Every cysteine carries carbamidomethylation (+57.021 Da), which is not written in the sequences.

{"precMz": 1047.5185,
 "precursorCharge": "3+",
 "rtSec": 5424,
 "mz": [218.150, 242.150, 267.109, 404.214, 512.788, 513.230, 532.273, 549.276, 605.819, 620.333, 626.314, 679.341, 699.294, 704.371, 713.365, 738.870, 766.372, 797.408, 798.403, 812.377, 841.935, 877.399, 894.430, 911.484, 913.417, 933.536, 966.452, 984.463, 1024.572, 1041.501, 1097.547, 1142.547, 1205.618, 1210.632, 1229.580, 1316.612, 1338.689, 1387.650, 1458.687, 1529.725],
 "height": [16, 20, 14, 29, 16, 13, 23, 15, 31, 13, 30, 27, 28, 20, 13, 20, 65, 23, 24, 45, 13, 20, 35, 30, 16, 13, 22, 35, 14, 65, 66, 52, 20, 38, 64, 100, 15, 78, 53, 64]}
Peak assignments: 218.150: y(2), 242.150: internal LQ, 404.214: y(4), 513.230: internal PAGSEA, 532.273: y(5), 679.341: y(6), 699.294: b(8), 766.372: y(7), 812.377: b(9), 877.399: y(8)-NH3, 894.430: y(8), 913.417: b(10), 966.452: b(11)-H2O, 984.463: b(11), 1041.501: y(9), 1097.547: b(12), 1142.547: y(10), 1210.632: b(13), 1229.580: y(11), 1316.612: y(12), 1338.689: b(14), 1387.650: y(13), 1458.687: y(14), 1529.725: y(15)
Potential peptides:
1. N[Deamidated]APAGSEAITALLQSSVAAASSTFQSFQDAAK (90%)
Precursor mass error: +0.9 ppm
Precursor neutral mass: 3139.534 Da
Residues the ladder does not order: N1-A8, S15-V17, D29-A30, A31-K32

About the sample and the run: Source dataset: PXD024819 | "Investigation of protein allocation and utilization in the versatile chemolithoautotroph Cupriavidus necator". The analysed material came from Cupriavidus necator H16. Conditions of this sample: strain: H16 (DSM 428); genome: GCA_000009285.2; material: whole cells; setting: chemostat steady state; medium: minimal medium, ammonium limitation (fructose carbon source); dilution rate: 0.20 per hour. Peptides were produced with trypsin as the protease. The fragmentation method was HCD, and the measurements were made on Q Exactive HF.